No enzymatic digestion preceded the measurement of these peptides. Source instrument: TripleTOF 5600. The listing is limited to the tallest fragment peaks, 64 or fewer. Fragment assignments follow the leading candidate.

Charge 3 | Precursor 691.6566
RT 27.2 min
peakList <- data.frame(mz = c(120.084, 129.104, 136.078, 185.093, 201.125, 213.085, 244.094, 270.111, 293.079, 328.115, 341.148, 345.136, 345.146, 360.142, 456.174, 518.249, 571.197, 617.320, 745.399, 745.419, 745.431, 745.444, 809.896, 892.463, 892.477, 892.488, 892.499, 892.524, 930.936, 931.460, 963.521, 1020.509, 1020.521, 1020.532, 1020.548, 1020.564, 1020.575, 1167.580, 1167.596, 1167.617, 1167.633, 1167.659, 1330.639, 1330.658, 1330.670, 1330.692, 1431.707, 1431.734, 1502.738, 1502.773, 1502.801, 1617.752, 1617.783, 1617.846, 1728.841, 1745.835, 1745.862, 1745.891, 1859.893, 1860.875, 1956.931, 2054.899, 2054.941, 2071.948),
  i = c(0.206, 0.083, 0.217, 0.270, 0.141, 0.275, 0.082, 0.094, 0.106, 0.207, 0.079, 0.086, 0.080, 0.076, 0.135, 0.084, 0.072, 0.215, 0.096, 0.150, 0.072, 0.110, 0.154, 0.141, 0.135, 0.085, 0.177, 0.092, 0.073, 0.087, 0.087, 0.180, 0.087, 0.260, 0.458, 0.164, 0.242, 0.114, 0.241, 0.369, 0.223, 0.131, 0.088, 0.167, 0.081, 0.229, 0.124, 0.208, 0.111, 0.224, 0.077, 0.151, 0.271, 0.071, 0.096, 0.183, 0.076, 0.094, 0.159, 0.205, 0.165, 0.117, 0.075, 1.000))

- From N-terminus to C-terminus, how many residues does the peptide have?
  Its length is 18 residues.

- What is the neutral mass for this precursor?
  2071.948 Da, i.e. (m/z − 1.00728) × 3.

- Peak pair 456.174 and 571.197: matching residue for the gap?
  Spacing 115.023 -> aspartate (D), residue mass 115.027.

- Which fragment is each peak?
  518.249 [y(4)+] | 617.320 [y(5)+ +V] | 745.419 [y(6)+ +K] | 892.488 [y(7)+ +F] | 963.521 [y(8)+ +A] | 1020.548 [y(9)+ +G] | 1167.617 [y(10)+ +F] | 1330.670 [y(11)+ +Y] | 1431.734 [y(12)+ +T] | 1502.773 [y(13)+ +A] | 1617.783 [y(14)+ +D] | 1745.862 [y(15)+ +Q] | 1860.875 [y(16)+ +D] | 930.936 [y(16)++] | 213.085 [b(2)+ +DP] | 328.115 [b(3)+ +D] | 456.174 [b(4)+ +Q] | 571.197 [b(5)+ +D] | 1728.841 [y(15)-NH3+] | 185.093 [a(2)+] | 341.148 [int. PDQ] | 136.078 [imm(Y)]

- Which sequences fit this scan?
  1. DPDQDATYFGAFKVRDID, 99%

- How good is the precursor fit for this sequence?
  By calculation the m/z is 691.6568, which means an error of -0.4 ppm.

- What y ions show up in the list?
  y4, y5, y6, y7, y8, y9, y10, y11, y12, y13, y14, y15 and y16.

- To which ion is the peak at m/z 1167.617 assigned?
  m/z 1167.617 = y(10)+; the last 10 residues (FGAFKVRDID), charge 1+.